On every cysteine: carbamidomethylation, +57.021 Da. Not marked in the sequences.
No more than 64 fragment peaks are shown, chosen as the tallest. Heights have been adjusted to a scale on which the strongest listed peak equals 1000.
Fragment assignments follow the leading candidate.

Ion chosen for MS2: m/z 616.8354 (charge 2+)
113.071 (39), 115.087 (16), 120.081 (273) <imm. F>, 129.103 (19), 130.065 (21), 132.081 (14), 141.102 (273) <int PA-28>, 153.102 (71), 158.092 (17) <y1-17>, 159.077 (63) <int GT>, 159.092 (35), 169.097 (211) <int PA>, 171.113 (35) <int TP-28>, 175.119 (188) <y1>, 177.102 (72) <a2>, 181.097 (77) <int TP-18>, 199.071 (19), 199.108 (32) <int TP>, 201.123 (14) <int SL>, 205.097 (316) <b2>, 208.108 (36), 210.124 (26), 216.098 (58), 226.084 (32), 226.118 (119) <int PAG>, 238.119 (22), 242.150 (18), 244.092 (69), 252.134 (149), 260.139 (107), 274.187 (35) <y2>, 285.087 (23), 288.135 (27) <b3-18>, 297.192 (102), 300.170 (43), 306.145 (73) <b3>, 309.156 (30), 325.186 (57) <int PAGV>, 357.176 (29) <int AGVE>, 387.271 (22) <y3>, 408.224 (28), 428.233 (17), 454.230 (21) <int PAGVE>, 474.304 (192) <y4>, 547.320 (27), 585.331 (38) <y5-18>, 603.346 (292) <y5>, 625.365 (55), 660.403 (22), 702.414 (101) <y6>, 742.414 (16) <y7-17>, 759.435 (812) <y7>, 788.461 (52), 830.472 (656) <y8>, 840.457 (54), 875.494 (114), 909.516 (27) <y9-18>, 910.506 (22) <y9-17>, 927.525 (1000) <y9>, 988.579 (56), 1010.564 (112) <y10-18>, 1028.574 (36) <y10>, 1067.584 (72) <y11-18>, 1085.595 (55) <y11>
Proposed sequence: FGTPAGVESLVR [secure]
PTMs: none | Molecular formula: C55H89N15O17 | Calculated mass: 1231.6561 Da | Precursor mass error: +0.1 ppm | Explained intensity: 80% | Bonds covered: 11 of 11 | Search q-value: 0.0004 | Residues the ladder does not order: none

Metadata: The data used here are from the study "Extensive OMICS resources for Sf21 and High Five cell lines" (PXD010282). Species listed for the study: Spodoptera frugiperda and Trichoplusia ni. Sample details: strain: Sf21; material: cells; extract: tryptic peptides, high pH reversed-phase prefractionated; method: MaxQuant Andromeda peak list, HCD FTMS. Peptides were produced with trypsin as the protease. Fragment m/z values are singly charged equivalents where a charge could be assigned, and as recorded otherwise.